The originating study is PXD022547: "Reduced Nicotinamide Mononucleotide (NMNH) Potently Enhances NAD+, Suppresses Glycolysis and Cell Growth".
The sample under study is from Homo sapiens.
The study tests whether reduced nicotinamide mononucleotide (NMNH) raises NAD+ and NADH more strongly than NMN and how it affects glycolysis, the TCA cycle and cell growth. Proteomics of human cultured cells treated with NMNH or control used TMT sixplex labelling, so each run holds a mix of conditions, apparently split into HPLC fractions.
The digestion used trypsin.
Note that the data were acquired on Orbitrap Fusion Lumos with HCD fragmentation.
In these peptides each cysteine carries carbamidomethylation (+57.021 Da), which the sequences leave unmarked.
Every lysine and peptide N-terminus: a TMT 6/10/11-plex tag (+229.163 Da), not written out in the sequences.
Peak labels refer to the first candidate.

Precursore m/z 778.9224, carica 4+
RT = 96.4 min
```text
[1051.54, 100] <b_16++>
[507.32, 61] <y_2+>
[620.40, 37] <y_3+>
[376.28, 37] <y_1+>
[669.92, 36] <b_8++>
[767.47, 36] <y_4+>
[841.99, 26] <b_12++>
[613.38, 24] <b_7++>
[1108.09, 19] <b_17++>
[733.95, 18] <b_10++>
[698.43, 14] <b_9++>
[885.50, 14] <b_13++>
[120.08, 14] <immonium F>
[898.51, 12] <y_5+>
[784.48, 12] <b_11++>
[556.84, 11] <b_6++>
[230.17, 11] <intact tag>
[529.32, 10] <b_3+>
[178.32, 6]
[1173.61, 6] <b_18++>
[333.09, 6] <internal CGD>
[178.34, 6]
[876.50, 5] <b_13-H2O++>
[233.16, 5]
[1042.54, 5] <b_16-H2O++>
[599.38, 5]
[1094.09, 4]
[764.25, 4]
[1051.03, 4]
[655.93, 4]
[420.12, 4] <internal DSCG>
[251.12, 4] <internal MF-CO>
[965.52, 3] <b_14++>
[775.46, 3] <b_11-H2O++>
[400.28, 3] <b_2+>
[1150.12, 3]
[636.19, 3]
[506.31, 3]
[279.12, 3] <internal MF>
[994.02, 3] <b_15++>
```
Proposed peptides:
  GLEPEKIIGATDSCGDLMFLMK (0.99)
Modifications: only the fixed ones; Mass error: -0.7 ppm; Bonds covered: 18 of 21; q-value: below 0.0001; Taxon: Homo sapiens; Observed mass: 3111.660 Da